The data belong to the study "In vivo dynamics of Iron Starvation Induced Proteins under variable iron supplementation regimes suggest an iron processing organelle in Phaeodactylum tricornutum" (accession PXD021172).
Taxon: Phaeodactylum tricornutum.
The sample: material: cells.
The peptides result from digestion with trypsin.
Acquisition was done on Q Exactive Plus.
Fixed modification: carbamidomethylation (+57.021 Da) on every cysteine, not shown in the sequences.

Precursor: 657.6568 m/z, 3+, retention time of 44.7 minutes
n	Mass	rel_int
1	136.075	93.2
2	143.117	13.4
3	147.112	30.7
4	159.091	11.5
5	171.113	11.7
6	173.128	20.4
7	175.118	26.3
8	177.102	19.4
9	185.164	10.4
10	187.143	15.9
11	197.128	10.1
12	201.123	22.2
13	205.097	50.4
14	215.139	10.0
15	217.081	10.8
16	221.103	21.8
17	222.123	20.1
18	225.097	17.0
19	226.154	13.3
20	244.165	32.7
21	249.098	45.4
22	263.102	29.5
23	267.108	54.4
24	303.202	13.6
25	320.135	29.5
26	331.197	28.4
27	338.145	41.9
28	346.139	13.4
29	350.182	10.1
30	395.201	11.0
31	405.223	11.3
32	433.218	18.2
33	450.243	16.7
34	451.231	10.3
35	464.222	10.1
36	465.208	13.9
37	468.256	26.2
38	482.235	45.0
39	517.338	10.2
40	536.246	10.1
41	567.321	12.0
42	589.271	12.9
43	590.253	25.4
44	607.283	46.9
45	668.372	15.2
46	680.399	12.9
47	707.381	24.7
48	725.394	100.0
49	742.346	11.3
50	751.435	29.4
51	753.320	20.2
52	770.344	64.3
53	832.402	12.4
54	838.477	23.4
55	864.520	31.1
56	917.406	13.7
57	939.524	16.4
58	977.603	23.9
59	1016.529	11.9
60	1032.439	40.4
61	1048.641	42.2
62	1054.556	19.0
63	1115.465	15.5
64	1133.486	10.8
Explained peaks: no ion series assigned
Best candidate: unassigned